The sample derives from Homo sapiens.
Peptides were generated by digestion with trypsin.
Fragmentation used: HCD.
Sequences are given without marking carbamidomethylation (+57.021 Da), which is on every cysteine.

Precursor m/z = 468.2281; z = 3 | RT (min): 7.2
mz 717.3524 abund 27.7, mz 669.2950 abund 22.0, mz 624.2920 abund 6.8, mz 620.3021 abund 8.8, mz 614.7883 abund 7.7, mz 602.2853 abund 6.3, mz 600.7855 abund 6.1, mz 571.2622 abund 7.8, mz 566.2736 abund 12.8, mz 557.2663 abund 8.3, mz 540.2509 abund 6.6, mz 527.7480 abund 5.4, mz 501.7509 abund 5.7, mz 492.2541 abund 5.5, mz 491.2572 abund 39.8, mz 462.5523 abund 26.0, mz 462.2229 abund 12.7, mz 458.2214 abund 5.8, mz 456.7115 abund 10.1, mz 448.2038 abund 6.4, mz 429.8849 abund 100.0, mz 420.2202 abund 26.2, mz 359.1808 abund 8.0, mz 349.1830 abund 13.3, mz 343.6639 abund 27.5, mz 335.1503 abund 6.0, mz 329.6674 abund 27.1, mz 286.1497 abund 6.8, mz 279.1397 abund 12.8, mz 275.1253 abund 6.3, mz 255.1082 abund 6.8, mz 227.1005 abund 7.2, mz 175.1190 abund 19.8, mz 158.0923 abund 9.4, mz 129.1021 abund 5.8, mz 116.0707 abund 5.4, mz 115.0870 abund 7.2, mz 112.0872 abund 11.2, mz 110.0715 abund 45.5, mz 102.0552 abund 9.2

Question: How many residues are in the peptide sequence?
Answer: 12 residues.

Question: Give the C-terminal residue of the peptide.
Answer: Arginine (R).

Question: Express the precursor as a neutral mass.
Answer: 1401.662 Da, found by subtracting 1.00728 from the m/z and multiplying the difference by 3.

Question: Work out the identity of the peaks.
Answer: 102.0552 Imm-E; 112.0872 Imm-R-NH3; 158.0923 y(1)-NH3+; 175.1190 y(1)+; 227.1005 EP internal; 255.1082 b(2)-NH3+; 279.1397 b(4)++; 286.1497 RE internal; 335.1503 b(5)-NH3++; 343.6639 b(5)++; 349.1830 y(3)+; 359.1808 y(7)++; 420.2202 y(4)+; 429.8849 y(11)+++; 448.2038 b(7)-NH3++; 456.7115 b(7)++; 462.2229 prec-H2O+++; 462.5523 prec-NH3+++; 491.2572 y(5)+; 501.7509 y(9)++; 527.7480 b(9)++; 540.2509 b(4)-NH3+; 557.2663 y(10)-H2O++; 566.2736 y(10)++; 571.2622 b(10)++; 602.2853 y(6)-H2O+; 614.7883 b(11)++; 620.3021 y(6)+; 669.2950 b(5)-NH3+; 717.3524 y(7)+

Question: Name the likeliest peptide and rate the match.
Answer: DREREPEAASSR [near certain]